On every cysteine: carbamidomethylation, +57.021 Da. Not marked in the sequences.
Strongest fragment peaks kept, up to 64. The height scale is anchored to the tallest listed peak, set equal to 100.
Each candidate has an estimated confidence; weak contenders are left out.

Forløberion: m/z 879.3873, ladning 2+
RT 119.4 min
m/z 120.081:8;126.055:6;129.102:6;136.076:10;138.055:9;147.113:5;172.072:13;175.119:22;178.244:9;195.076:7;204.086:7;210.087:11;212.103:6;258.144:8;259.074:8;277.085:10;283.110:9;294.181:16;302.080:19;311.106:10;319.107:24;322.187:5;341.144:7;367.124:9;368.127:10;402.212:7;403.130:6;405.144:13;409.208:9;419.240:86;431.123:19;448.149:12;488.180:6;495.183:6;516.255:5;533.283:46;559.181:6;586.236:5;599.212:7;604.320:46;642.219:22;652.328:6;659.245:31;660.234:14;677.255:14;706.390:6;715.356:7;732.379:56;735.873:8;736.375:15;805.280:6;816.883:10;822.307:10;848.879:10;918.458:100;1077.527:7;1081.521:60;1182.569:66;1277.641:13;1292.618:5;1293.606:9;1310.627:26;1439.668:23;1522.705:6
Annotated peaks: imm F (120.081), imm Y (136.076), b1 (172.072), y1 (175.119), NP internal (212.103), M(ox)E-H2O internal (259.074), M(ox)E internal (277.085), b2-NH3 (302.080), b2 (319.107), y2 (322.187), y3-NH3 (402.212), M(ox)EQ internal (405.144), y3 (419.240), b3-NH3 (431.123), b3 (448.149), y4-NH3 (516.255), y4 (533.283), b4-NH3 (559.181), y5 (604.320), b5-H2O (659.245), b5-NH3 (660.234), b5 (677.255), y6-NH3 (715.356), y6 (732.379), b6-H2O (822.307), y7 (918.458), y8 (1081.521), y9 (1182.569), y10-H2O (1292.618), y10-NH3 (1293.606), y10 (1310.627), y11 (1439.668), y12-CH4SO (1522.705)
Call: (carb)-QM(ox)EQTYWQANPFR
Probability correct: 85%
Chemical formula: C77H108N22O24S; Calculated monoisotopic mass: 1756.7628 Da; Mass error: -1.5 ppm; Bond coverage: 12 of 12; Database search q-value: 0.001; Organism: Homo sapiens; Observed mass: 1756.760 Da

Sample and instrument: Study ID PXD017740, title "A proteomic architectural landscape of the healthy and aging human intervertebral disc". Organism(s): Homo sapiens. Conditions of this sample: material: intervertebral disc; extract: 4M guanidine hydrochloride extract, tryptic peptides; fraction: high pH reversed-phase fraction 2. enzyme=trypsin. MS2 spectra: HCD, acquired on Orbitrap Fusion Lumos.